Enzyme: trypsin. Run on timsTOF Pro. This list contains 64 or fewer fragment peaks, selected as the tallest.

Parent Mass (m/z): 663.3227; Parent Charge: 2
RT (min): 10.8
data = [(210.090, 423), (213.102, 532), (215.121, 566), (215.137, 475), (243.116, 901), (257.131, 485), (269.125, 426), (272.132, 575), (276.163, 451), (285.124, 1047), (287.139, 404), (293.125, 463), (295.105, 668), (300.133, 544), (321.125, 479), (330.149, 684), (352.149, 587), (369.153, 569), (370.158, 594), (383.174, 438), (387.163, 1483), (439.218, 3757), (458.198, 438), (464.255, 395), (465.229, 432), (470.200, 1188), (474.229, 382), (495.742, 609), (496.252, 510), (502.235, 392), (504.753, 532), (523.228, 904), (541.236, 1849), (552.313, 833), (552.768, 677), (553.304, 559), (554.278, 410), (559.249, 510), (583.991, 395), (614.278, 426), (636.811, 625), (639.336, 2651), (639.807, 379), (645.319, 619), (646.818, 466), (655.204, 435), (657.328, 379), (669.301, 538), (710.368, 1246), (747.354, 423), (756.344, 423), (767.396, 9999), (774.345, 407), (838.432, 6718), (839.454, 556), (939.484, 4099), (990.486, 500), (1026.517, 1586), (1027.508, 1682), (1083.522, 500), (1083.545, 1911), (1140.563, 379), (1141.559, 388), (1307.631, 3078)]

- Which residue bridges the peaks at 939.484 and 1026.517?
  That is a gap of 87.033, so it matches serine (S) (residue mass 87.032).

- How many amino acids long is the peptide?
  Its length is 15 residues.

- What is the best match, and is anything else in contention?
  GGAGGSTAGASLYEK
Assignment confidence: 99%

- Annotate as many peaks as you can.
  int AGAS 287.139, b5 300.133, b6-H2O 369.153, b6 387.163, y3 439.218, b7-H2O 470.200, y10-H2O++ 504.753, b8-H2O 541.236, y4 552.313, b8 559.249, y5 639.336, b10-H2O 669.301, y6 710.368, y7 767.396, b11 774.345, y8 838.432, y9 939.484, y10 1026.517, y11 1083.522, y12 1140.563, y12 M+1 1141.559

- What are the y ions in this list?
  y3, y4, y5, y6, y7, y8, y9, y10, y11 and y12.